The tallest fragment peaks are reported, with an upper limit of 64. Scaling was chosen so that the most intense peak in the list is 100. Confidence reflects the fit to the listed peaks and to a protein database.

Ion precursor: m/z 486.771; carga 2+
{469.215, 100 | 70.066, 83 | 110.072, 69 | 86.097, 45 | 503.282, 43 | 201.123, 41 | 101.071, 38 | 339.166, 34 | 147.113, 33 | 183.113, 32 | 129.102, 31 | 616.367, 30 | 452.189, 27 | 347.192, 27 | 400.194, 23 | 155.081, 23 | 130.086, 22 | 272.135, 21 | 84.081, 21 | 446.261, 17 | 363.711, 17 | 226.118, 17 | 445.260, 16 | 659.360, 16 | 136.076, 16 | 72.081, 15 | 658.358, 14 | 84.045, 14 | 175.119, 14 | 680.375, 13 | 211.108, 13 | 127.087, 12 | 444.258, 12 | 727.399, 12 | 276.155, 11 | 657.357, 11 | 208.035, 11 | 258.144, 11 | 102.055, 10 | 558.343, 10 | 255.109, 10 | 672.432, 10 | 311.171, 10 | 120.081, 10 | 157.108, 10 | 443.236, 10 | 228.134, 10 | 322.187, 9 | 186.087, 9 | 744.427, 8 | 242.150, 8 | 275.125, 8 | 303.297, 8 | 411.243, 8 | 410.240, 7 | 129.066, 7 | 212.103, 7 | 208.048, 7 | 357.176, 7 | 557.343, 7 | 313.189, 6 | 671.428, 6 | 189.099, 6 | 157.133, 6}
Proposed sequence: EVQLGVAEK
Posterior probability: 0.99
Alternative assignments: none
Share of listed intensity explained: 42%
Cleavages seen: 7 of 8
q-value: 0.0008
Observed mass: 971.527 Da
Residues the ladder does not order: E1-V2
Annotated peaks: 147.113 -> y1, 276.155 -> y2, 347.192 -> y3, 446.261 -> y4, 503.282 -> y5, 616.367 -> y6, 744.427 -> y7, 357.176 -> b3, 129.102 -> y1-H2O, 130.086 -> y1-NH3, 258.144 -> y2-H2O, 727.399 -> y7-NH3, 363.711 -> y7-H2O++, 211.108 -> b2-H2O, 339.166 -> b3-H2O, 102.055 -> a1, 201.123 -> a2, 228.134 -> int(GVA), 72.081 -> V immonium, 84.045 -> E-H2O immonium, 84.081 -> K-NH3 immonium, 86.097 -> L/I immonium, 101.071 -> Q immonium

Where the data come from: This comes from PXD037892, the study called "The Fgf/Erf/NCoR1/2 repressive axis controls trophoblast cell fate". The sample analysed here came from Mus musculus. The sample: strain: TSGFP trophoblast stem cell line; material: trophoblast stem cells; genotype: Tbl1x-3xFlag overexpression; treatment: PD0325901; dose: 3 µM; extract: anti-FLAG co-immunoprecipitation of nuclear extract, on-bead digest; method: Q Exactive HF. Digestion enzyme: trypsin. Fragmented using HCD.